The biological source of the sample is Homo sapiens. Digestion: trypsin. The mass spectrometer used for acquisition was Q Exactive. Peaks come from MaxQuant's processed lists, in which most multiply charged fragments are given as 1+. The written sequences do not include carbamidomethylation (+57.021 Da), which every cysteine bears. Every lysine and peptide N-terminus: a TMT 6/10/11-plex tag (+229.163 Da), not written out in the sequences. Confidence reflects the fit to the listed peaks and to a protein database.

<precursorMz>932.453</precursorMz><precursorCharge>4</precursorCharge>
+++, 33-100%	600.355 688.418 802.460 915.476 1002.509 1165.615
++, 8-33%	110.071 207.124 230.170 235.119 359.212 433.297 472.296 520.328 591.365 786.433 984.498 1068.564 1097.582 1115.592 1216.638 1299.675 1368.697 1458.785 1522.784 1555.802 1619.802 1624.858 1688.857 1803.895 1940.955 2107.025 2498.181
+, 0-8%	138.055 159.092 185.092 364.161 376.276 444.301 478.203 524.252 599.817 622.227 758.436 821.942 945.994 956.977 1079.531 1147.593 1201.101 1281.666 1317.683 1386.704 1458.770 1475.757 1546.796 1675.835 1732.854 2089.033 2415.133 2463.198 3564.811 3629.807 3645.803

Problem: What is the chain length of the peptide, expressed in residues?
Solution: 30 residues in total.

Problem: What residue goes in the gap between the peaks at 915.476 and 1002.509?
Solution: Observed 87.033, residue mass 87.032, matched to serine (S).

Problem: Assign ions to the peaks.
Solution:
mz,ion
376.276,y_1+ +K
433.297,y_2+ +G
520.328,y_3+ +S
591.365,y_4+ +A
688.418,y_5+ +P
802.460,y_6+ +N
1068.564,y_8+ +HE
1165.615,y_9+ +P
1522.784,y_12+ +PLM(ox)
359.212,b_1+ +E
472.296,b_2+ +I
600.355,b_3+ +Q
786.433,b_4+ +W
915.476,b_5+ +E
1002.509,b_6+ +S
1115.592,b_7+ +L
1216.638,b_8+ +T
1317.683,b_9+ +T
1475.757,b_11+ +SA
1546.796,b_12+ +A
1675.835,b_13+ +E
1732.854,b_14+ +G
1803.895,b_15+ +A
1940.955,b_16+ +H
2415.133,b_20+
1458.785,y_12-CH4SO+
1688.857,y_14-H3PO4+
984.498,b_6-H2O+
1097.582,b_7-H2O+
1299.675,b_9-H2O+
1386.704,b_10-H2O+
2107.025,b_18-H3PO4+
2498.181,b_21-CH4SO+
444.301,a_2+
758.436,a_4+
207.124,internal HP-CO
235.119,internal HP
364.161,internal PHE
478.203,internal PHEN
622.227,internal PS(ph)PLM(ox)
110.071,imm H
159.092,imm W
230.170,tag ion

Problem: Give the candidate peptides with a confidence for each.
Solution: EIQWESLTTSAAEGAHPS(ph)PLM(ox)PHENPASGK
Probability correct: 0.99
Alternative assignments: none in contention

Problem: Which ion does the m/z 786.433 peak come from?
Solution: Peak m/z 786.433 -> b_4+: the first 4 residues (EIQW), charge 1+.

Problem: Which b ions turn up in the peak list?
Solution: b1, b2, b3, b4, b5, b6, b7, b8, b9, b11, b12, b13, b14, b15, b16 and b20.